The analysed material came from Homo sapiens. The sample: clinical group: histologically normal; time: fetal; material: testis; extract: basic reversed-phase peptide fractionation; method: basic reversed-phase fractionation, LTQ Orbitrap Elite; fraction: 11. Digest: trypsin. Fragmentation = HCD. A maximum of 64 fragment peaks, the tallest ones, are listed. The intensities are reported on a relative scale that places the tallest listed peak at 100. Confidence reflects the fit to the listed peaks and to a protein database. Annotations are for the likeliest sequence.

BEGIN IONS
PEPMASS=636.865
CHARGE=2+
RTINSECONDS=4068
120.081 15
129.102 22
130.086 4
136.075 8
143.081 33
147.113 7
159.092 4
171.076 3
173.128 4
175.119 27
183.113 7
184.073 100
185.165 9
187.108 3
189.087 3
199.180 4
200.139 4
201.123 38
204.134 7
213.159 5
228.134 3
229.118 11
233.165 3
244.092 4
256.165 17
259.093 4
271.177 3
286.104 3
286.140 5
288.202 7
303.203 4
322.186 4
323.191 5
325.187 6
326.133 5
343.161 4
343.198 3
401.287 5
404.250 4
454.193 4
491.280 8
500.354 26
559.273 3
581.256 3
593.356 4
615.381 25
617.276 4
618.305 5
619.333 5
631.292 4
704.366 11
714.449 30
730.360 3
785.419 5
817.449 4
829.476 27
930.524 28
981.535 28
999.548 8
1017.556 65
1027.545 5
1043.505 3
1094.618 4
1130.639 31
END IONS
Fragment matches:
* 1017.556 = y9
* 201.123 = LS internal
* 143.081 = b1
* 1130.639 = y10
* 714.449 = y6
* 930.524 = y8
* 175.119 = y1
* 829.476 = y7
* 500.354 = y4
* 615.381 = y5
* 256.165 = b2
* 185.165 = VI-CO internal
* 999.548 = y9-H2O
* 183.113 = LS-H2O internal
* 288.202 = y2
* 325.187 = b3-H2O
* 401.287 = y3
* 213.159 = VI internal
* 173.128 = LS-CO internal
* 189.087 = ST internal
* 171.076 = ST-H2O internal
* 343.198 = b3
* 271.177 = y2-NH3
* 559.273 = b5
Match: (+43.01)-VLSTDVDVILR
Certainty: 99%
Mods: carbamylation on the N-terminus
Monoisotopic mass: 1271.7085 Da
Backbone bonds with an ion: 10 of 10
Order taken from the database: none